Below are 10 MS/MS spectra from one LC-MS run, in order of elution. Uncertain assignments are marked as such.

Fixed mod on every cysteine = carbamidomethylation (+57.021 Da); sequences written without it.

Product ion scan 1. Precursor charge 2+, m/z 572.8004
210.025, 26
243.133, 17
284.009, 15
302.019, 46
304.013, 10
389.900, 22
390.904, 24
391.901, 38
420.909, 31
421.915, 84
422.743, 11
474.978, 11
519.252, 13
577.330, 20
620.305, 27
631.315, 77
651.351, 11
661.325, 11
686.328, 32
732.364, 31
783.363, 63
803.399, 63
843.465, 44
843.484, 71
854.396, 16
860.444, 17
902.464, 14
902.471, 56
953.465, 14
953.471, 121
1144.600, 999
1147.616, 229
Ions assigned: y5 661.325 | y6 +A 732.364 | y7 +A 803.399 | y8 +V 902.471 | b2 +IE 243.133 | b9-NH3 953.465 | prec 1144.600
Top candidate: IEVAAEKNDR [good, 90%]
Modifications: none
Cleavages seen: 4 of 9
Species: Pseudomonas fluorescens
Order not fixed by the main ion series: I1-E2, E6-R10

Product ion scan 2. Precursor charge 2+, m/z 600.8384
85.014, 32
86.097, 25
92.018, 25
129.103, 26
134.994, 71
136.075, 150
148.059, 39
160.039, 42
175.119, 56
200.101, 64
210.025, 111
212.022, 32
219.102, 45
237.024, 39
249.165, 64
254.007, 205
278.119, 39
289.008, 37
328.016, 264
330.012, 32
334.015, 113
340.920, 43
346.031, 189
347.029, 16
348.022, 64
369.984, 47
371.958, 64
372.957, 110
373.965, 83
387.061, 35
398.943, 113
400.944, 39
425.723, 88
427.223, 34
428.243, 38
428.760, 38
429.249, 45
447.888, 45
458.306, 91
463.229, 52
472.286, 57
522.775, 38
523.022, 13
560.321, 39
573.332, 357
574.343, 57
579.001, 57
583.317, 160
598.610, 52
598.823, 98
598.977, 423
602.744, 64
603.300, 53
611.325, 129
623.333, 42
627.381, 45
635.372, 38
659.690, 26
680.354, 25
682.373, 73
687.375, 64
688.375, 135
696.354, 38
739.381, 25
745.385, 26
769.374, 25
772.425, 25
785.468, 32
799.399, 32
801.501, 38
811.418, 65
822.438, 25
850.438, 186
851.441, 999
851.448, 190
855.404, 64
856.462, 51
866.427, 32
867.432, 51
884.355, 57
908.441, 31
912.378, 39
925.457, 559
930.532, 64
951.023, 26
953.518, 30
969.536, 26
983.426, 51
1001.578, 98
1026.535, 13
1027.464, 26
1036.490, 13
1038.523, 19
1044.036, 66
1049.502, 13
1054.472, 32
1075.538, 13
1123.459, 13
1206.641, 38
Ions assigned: y1 +R 175.119 | y4 +ILG 458.306 | y7 +TNK 801.501 | y8 +E 930.532 | y9 +A 1001.578 | b2 +AQ 200.101 | b8 856.462 | b9 +L 969.536 | immonium L/I 86.097
Top candidate: AQAETNKILGR [good, 90%]
Modifications: none
Cleavages seen: 7 of 10
Order not fixed by the main ion series: A1-Q2, T5-K7

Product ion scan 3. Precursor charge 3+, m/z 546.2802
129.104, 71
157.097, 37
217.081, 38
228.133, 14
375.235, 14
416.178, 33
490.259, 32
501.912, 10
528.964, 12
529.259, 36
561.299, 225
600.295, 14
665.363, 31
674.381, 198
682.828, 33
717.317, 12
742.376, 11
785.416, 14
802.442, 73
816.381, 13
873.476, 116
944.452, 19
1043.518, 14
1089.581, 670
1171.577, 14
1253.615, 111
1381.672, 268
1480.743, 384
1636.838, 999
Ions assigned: y5 665.363 | y10 1253.615 | y11 +Q 1381.672 | y12 +V 1480.743 | b2 +GV 157.097 | b6 600.295 | y11-NH3++ 682.828 | a2 129.104 | prec 1636.838
Top candidate: GVVQSERTDLNQYK [good, 90%]
Modifications: none
Cleavages seen: 5 of 13
Order not fixed by the main ion series: G1-V2, S5-E6, R7-D9, L10-K14
Likely also present: TDAQIADISR/2 at m/z 545.28, with b2 217.081 | y3 375.235 | b4 416.178 | y4 490.259 | b5 529.259 | y5 561.299 | y6 674.381 | y7 802.442 | y8 873.476

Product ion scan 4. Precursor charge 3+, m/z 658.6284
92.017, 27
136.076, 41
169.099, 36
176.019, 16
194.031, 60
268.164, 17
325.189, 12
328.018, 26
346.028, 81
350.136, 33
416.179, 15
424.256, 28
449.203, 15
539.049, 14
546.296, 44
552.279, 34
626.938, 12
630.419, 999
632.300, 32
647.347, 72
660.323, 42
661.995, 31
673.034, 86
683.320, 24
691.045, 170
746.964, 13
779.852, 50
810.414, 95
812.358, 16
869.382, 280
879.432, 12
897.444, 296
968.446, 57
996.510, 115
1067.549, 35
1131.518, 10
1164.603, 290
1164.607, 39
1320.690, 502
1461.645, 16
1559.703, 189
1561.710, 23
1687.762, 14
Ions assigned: y6 632.300 | y13 1461.645 | y14++ +P 779.852 | b5 416.179
Top candidate: ASEGAPPEFMSTHPASDSR [tentative, 60%]

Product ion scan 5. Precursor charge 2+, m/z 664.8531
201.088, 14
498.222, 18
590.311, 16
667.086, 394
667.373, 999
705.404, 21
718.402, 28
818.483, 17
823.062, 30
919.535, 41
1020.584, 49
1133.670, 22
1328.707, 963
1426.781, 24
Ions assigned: y6 590.311 | y7 +K 718.402 | b5 498.222 | prec 1328.707
Top candidate: [-17.0265]-QAVDTIKADASVK [good, 90%]
Modifications: cyclisation to pyroglutamate on the N-terminus
Cleavages seen: 3 of 12
Order not fixed by the main ion series: Q1-T5, A8-K13

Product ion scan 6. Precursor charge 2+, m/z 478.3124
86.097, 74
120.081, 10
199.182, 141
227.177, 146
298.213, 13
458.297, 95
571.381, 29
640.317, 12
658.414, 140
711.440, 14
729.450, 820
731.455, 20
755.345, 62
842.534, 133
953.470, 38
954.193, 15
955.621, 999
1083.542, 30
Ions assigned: y4 458.297 | y5 +L 571.381 | y6 +S 658.414 | y7 +A 729.450 | y8 +L 842.534 | b2 +IL 227.177 | b3 +A 298.213 | y7-H2O 711.440 | a2 199.182 | prec 955.621 | immonium L/I 86.097
Top candidate: ILASLPTIK [firm, 99%]
Modifications: none
Cleavages seen: 5 of 8
Species: Pseudomonas fluorescens
Order not fixed by the main ion series: P6-K9

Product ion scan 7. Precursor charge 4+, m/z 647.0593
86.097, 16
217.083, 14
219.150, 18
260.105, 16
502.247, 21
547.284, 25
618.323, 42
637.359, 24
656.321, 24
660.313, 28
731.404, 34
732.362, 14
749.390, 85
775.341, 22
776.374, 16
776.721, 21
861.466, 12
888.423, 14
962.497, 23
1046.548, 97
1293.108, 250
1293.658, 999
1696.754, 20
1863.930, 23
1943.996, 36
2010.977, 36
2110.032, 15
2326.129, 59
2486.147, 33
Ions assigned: y4 502.247 | y6 +SA 660.313 | y7 +D 775.341 | y8 +I 888.423 | y17 1863.930 | y18 +F 2010.977 | y19 +V 2110.032 | y21 +SE 2326.129 | y22 +C 2486.147 | b2 +VC 260.105 | prec++ 1293.108 | immonium L/I 86.097
Top candidate: VCSEVFGSARVDFDKIDSAPEEK [good, 90%]
Modifications: only the fixed ones
Cleavages seen: 9 of 22
Order not fixed by the main ion series: S3-E4, G7-K15, S18-A19, P20-K23

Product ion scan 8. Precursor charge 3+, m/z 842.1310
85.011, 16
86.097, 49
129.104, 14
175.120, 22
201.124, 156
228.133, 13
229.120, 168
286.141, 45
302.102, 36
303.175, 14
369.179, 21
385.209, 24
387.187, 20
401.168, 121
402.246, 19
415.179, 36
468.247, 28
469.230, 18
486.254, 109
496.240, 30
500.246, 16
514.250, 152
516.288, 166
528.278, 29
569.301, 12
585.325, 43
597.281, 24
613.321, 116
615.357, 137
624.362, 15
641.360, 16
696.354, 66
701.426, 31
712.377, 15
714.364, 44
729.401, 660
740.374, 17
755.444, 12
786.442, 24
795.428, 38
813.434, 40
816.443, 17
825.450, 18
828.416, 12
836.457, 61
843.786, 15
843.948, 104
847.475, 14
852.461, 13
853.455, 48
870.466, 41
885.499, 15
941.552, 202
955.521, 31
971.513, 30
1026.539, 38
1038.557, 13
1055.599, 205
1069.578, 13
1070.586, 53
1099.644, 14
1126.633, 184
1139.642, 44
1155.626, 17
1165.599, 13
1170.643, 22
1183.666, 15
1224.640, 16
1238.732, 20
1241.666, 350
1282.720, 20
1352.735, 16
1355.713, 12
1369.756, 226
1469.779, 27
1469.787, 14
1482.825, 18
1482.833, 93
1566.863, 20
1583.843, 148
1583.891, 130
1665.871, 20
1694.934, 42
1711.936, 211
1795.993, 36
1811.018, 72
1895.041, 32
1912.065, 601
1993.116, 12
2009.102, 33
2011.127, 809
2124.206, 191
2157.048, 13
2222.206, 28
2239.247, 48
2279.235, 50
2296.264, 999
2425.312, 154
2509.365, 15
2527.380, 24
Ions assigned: y1 +R 175.120 | y2 +Q 303.175 | y3 +V 402.246 | y4 +N 516.288 | y5 +V 615.357 | y6 +N 729.401 | y8 +VI 941.552 | y9 +N 1055.599 | y10 +A 1126.633 | y11 +D 1241.666 | y12 +K 1369.756 | y13 +L 1482.833 | y14 +T 1583.891 | y15 +Q 1711.936 | y16 +V 1811.018 | y17 +T 1912.065 | y18 +V 2011.127 | y19 +I 2124.206 | y20 +D 2239.247 | y21 +G 2296.264 | y22 +E 2425.312 | b2 +VE 229.120 | b3 +G 286.141 | b4 +D 401.168 | b5 +I 514.250 | b6 +V 613.321 | b7 +T 714.364 | b8 +V 813.434 | b11 +QTL 1155.626 | b14 +KDA 1469.787 | b15 +N 1583.843 | b17 +VI 1795.993 | b18++ +N 955.521 | b19 +V 2009.102 | b21 +NV 2222.206 | y6-NH3 712.377 | y7-NH3 825.450 | y9-NH3 1038.557 | y11-NH3 1224.640 | y12-NH3 1352.735 | y14-NH3 1566.863 | y15-NH3 1694.934 | y15-H2O++ 847.475 | y17-NH3 1895.041 | y18-H2O 1993.116 | y21-NH3 2279.235 | y21-H2O++ 1139.642 | b5-H2O 496.240 | b7-H2O 696.354 | b8-H2O 795.428 | b16-NH3 1665.871 | a2 201.124 | a5 486.254 | a6 585.325 | prec-NH3+++ 836.457 | int VQ 228.133 | int GDIV 385.209 | immonium L/I 86.097
Top candidate: VEGDIVTVQTLKDANVINVNVQR [firm, 99%]
Modifications: none
Cleavages seen: 21 of 22
Species: Pseudomonas fluorescens
Order not fixed by the main ion series: V16-I17

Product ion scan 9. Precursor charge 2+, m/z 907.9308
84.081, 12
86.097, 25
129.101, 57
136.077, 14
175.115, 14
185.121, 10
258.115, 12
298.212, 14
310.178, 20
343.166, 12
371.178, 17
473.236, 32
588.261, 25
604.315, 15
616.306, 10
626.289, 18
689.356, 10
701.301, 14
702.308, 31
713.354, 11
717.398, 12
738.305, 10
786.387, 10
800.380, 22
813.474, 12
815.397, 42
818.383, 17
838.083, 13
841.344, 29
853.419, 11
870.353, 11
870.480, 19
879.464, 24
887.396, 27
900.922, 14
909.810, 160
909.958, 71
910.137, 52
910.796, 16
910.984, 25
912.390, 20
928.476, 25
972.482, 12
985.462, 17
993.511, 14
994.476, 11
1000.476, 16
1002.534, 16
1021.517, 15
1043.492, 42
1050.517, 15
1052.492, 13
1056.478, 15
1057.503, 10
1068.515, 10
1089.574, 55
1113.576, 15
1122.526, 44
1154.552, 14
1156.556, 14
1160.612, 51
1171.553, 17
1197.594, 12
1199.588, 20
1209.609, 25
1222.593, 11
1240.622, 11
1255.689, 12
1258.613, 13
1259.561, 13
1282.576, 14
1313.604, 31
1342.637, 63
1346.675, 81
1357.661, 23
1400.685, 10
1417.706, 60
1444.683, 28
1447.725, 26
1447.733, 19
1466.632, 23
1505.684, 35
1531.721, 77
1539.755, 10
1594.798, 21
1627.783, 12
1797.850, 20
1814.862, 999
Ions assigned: y2 +KY 310.178 | y3 +Y 473.236 | y4 +D 588.261 | y5 +N 702.308 | y6 +L 815.397 | y7 +L 928.476 | y8 +D 1043.492 | y9 +Q 1171.553 | y11 +SV 1357.661 | y12 +S 1444.683 | y13 +S 1531.721 | b3 +WPS 371.178 | b8 887.396 | b9 +L 1000.476 | b10 +L 1113.576 | b12 +ND 1342.637 | b13 +Y 1505.684 | y9-NH3 1154.552 | b6-H2O 626.289 | b8-NH3 870.353 | b11-H2O 1209.609 | a9 972.482 | prec 1814.862 | immonium K-NH3 84.081 | immonium L/I 86.097 | immonium Y 136.077
Top candidate: WPSSSVQDLLNDYKY [firm, 99%]
Modifications: none
Cleavages seen: 11 of 14
Order not fixed by the main ion series: W1-P2, S5-V6, K14-Y15

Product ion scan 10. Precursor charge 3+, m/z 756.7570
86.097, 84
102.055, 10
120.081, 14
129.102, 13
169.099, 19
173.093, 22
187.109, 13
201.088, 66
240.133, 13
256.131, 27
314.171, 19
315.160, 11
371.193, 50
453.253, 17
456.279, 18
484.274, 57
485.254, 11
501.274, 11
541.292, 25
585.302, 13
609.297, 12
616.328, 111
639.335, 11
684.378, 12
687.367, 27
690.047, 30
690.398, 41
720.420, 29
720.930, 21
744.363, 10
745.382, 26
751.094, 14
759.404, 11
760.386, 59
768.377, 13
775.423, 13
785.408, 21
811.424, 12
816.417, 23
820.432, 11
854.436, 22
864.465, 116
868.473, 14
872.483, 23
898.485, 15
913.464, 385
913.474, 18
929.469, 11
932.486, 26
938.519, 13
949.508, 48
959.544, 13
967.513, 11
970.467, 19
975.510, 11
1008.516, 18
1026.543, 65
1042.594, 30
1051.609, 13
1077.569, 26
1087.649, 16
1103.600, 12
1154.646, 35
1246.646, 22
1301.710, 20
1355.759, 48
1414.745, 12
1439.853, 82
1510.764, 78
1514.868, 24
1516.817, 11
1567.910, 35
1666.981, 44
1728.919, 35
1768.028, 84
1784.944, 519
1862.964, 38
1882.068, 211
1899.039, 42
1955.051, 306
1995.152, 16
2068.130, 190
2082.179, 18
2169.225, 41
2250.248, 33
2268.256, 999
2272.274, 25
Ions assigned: y8 959.544 | y9 +K 1087.649 | y13 1439.853 | y14 +Q 1567.910 | y15 +V 1666.981 | y16 +T 1768.028 | y17 +N 1882.068 | y18 +L 1995.152 | y19 +S 2082.179 | y20 +S 2169.225 | b2 +VS 187.109 | b5 +SLN 501.274 | y1-H2O 129.102 | b2-H2O 169.099 | b3-H2O 256.131 | b8-H2O 811.424 | prec-NH3+++ 751.094 | immonium L/I 86.097 | immonium E 102.055
Top candidate: VSSLNTVQPAALKELNTILEK [good, 90%]
Modifications: none
Cleavages seen: 10 of 20
Order not fixed by the main ion series: P9-L12, E14-K21
Likely also present: AELGLGPTDLFKLPEAPVDTGK/3 at m/z 756.74, with b2 201.088 | b3 314.171 | b4 371.193 | y6 616.328 | y7 687.367 | y8 816.417 | y9 913.464 | b10 967.513 | y11 1154.646 | y12 1301.710 | b13 1355.759 | y17 1784.944 | y19 1955.051 | y20 2068.130

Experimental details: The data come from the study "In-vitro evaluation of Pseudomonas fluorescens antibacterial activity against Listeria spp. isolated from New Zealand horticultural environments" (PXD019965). Organism of origin: Pseudomonas fluorescens. Cultures grown 24 h in BHI broth, pelleted; whole-cell lysates urea-denatured, cysteines alkylated with iodoacetamide, trypsin digested; nanoLC-MS/MS on TripleTOF 6600 with information-dependent acquisition, ProteinPilot search against UniProt P. fluorescens. Sample details: material: cells; medium: BHI broth; time: 24 h growth; extract: whole-cell lysate, tryptic digest. The peptides result from digestion with trypsin. MS/MS acquired on TripleTOF 6600.